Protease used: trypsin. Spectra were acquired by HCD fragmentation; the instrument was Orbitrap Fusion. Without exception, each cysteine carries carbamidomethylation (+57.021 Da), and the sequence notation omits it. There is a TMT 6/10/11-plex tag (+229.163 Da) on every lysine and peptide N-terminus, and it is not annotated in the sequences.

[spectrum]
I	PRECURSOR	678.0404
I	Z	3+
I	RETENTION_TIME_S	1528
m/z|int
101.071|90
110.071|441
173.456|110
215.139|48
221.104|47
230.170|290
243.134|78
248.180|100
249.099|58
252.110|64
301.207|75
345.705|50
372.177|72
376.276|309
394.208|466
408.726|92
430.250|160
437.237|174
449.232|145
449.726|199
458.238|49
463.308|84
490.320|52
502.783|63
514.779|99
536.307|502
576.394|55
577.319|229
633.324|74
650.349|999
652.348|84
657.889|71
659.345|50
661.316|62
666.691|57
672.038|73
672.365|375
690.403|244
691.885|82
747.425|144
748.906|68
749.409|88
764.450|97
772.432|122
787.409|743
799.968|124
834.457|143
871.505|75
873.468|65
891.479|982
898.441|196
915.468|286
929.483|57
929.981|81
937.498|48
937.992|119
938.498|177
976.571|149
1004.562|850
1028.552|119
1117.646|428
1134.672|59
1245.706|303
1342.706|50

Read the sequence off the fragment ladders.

Precursor m/z = 678.0404, charge = 3+, neutral mass = 2031.099 Da.

We read the y series from the C-terminus, starting from water plus a proton (19.018):
y1 376.276: +357.258 = K(+229.16)
y2 536.307: +160.031 = C(+57.02)
y3 650.349: +114.042 = N
y4 787.409: +137.060 = H
y5 915.468: +128.059 = Q
y6 1028.552: +113.084 = L/I
y 1342.706: +314.154 = a gap consistent with Q + W
From the last y ion to the intact peptide (MH+): 689.40 = a stretch that the mass alone does not identify

b ladder, read from the N-terminal end, beginning with a proton (1.007):
b1 301.207: +300.200 = A with the terminal +229.16
b2 430.250: +129.043 = E
b3 577.319: +147.069 = F
b4 690.403: +113.084 = L/I
b5 747.425: +57.022 = G
b6 834.457: +87.032 = S
b7 891.479: +57.022 = G
b8 1004.562: +113.083 = L/I
b9 1117.646: +113.084 = L/I
b10 1245.706: +128.060 = Q

Matched peptide: AEFLGSGLLQHNCK. Calculated mass: 2031.098 Da. Note that the steps do not separate L from I.

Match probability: 99%
Fragment annotation: 376.276 is y1 +K | 536.307 is y2 +C | 650.349 is y3 +N | 787.409 is y4 +H | 394.208 is y4²⁺ | 915.468 is y5 +Q | 458.238 is y5²⁺ | 1028.552 is y6 +L | 514.779 is y6²⁺ | 1342.706 is y10 | 301.207 is b1 +A | 430.250 is b2 +E | 577.319 is b3 +F | 690.403 is b4 +L | 747.425 is b5 +G | 834.457 is b6 +S | 891.479 is b7 +G | 1004.562 is b8 +L | 1117.646 is b9 +L | 1245.706 is b10 +Q | 691.885 is b11²⁺ +H | 748.906 is b12²⁺ +N | 633.324 is y3-NH3 | 898.441 is y5-NH3 | 449.726 is y5-NH3²⁺ | 873.468 is b7-H2O | 976.571 is a8 | 672.038 is p-H2O³⁺ | 672.365 is p-NH3³⁺ | 252.110 is int(HN) | 101.071 is imm(Q) | 110.071 is imm(H) | 230.170 is whole tag | 749.409 is b12²⁺ iso1